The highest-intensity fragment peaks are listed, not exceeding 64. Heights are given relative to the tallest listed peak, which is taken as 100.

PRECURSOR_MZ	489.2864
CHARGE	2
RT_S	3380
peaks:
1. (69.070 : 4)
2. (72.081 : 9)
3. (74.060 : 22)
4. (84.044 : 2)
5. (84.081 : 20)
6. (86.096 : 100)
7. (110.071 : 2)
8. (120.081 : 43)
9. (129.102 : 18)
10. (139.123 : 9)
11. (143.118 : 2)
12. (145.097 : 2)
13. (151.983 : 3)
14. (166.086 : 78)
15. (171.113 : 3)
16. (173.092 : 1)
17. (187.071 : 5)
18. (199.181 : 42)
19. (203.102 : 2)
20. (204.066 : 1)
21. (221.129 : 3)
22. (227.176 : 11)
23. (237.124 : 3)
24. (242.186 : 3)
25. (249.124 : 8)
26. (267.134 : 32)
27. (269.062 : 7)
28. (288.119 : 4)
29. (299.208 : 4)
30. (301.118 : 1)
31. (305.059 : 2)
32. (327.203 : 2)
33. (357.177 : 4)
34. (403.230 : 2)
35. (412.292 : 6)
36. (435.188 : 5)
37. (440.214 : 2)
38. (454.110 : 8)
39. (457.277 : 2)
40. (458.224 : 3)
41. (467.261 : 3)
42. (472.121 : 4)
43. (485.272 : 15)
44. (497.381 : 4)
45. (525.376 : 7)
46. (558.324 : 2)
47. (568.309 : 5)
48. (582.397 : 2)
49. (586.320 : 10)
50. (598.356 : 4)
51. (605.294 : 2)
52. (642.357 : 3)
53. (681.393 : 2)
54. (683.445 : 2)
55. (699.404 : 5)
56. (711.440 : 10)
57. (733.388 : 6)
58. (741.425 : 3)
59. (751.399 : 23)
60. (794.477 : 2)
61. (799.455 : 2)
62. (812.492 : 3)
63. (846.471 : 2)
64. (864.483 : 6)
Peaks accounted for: 166.09 y1 | 267.13 y2 | 751.40 y7 | 864.48 y8 | 227.18 b2 | 412.29 b4 | 525.38 b5 | 582.40 b6 | 711.44 b7 | 812.49 b8 | 249.12 y2-H2O | 435.19 y4-H2O | 605.29 y6-H2O | 733.39 y7-H2O | 846.47 y8-H2O | 794.48 b8-H2O | 199.18 a2 | 497.38 a5 | 683.45 a7 | 143.12 internal GI-CO | 171.11 internal GI | 187.07 internal GE | 242.19 internal LK | 288.12 internal GET | 299.21 internal LKG | 357.18 internal GIGE | 74.06 imm. T | 84.04 imm. E-H2O | 84.08 imm. K-NH3 | 86.10 imm. L/I | 120.08 imm. F
Candidates: {"ILKGIGETF": "almost certain"}
PTMs: none
Elemental formula: C46H76N10O13
Calculated monoisotopic mass: 976.5593 Da
Share of listed intensity explained: 76%
Backbone bonds with an ion: 7 of 8
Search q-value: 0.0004
From protein: Retinoblastoma-like protein 1 (RBL1, P28749)
Residues: 430-438
Protein's organism: Homo sapiens

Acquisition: The study's record names Homo sapiens and Human immunodeficiency virus 1. Conditions of this sample: strain: CD4.221-C*12:02; material: B lymphoblastoid cells; treatment: HIV-1 NL4-3 PolV472A infection; genotype: virus Pol V472A mutant; time: 3 days post infection; extract: HLA class I peptides (W6/32 immunoprecipitation); fraction: even fraction pool. The samples were not digested with a protease. What were the spectra measured on? Q Exactive HF.